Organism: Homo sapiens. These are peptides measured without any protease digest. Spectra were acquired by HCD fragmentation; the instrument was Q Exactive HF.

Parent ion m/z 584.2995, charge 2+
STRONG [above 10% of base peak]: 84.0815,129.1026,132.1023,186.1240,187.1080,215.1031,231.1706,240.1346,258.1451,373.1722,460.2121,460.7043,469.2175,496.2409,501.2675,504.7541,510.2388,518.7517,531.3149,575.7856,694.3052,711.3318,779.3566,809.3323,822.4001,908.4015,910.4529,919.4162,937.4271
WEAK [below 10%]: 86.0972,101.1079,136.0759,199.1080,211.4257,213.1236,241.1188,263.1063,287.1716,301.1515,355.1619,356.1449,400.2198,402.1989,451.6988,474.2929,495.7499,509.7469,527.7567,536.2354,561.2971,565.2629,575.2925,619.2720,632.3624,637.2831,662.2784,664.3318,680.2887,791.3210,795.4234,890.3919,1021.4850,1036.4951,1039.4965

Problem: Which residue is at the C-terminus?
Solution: Leucine or isoleucine, L/I.

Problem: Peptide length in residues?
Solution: The peptide has 10 residues.

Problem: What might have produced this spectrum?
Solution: KEDYTGKDVL - 0.99

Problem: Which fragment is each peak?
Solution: 84.0815 immonium K-NH3 | 86.0972 immonium L/I | 101.1079 a1+ | 132.1023 y1+ | 136.0759 immonium Y | 186.1240 int GK | 187.1080 int DV-CO | 215.1031 int DV | 231.1706 y2+ | 240.1346 b2-H2O+ | 241.1188 b2-NH3+ | 258.1451 b2+ | 287.1716 int TGK | 301.1515 int GKD | 355.1619 b3-H2O+ | 356.1449 b3-NH3+ | 373.1722 b3+ | 400.2198 int GKDV | 402.1989 int TGKD | 460.2121 b8-H2O++ | 460.7043 b8-NH3++ | 469.2175 b8++ | 474.2929 y4+ | 509.7469 b9-H2O++ | 510.2388 b9-NH3++ | 518.7517 b9++ | 531.3149 y5+ | 536.2354 b4+ | 575.2925 precursor-H2O++ | 575.7856 precursor-NH3++ | 619.2720 b5-H2O+ | 632.3624 y6+ | 637.2831 b5+ | 694.3052 b6+ | 795.4234 y7+ | 822.4001 b7+ | 910.4529 y8+ | 919.4162 b8-H2O+ | 937.4271 b8+ | 1021.4850 y9-H2O+ | 1036.4951 b9+ | 1039.4965 y9+

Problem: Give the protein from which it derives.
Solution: Spermine synthase (SMS, P52788), residues 186 to 195.

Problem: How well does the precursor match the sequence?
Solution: Calculation gives m/z 584.2982, hence an error of +2.2 ppm.

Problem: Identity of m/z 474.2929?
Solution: At m/z 474.2929: y4+, corresponding to the last 4 residues (KDVL), charge 1+.